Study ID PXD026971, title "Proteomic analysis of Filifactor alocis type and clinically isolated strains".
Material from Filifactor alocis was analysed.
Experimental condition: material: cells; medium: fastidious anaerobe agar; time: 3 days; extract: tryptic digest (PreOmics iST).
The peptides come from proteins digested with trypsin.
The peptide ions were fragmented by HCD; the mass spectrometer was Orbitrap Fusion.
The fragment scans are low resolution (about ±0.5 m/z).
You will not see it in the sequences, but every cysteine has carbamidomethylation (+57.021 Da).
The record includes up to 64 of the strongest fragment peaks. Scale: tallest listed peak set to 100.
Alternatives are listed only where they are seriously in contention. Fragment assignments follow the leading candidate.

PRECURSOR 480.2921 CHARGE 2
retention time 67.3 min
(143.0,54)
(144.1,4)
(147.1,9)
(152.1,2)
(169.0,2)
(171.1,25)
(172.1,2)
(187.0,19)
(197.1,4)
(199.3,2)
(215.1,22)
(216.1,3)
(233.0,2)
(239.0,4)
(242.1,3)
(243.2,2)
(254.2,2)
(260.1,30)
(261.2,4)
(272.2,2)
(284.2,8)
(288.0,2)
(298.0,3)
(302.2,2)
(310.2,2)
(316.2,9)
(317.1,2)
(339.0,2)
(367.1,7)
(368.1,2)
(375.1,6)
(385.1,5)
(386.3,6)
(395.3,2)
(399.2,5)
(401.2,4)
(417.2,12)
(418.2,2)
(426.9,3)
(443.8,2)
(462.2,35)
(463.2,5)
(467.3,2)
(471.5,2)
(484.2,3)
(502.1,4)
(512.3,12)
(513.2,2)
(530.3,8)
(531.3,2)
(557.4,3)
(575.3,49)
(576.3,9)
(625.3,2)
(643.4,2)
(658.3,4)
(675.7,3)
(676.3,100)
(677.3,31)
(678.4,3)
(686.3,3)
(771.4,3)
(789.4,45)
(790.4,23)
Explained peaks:
- y1 +K, 147.1
- y2 +L, 260.1
- y3 +D, 375.1
- y4 +S, 462.2
- y5 +I, 575.3
- y6 +T, 676.3
- y7 +I, 789.4
- b2 +GL, 171.1
- b3 +I, 284.2
- b4 +T, 385.1
- y2-H2O, 242.1
- y6-H2O, 658.3
- y7-H2O, 771.4
- b4-H2O, 367.1
- a2, 143.0
- b4-H2O M+1, 368.1
- y4 M+1, 463.2
- y5 M+1, 576.3
- y6 M+1, 677.3
- y7 M+1, 790.4
First choice: GLITISDLK
How sure: secure
Monoisotopic mass: 958.5699 Da
Mass error: -0.3 ppm
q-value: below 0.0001
Taxon: Filifactor alocis
Neutral mass: 958.570 Da
Stretches of unproven order: G1-L2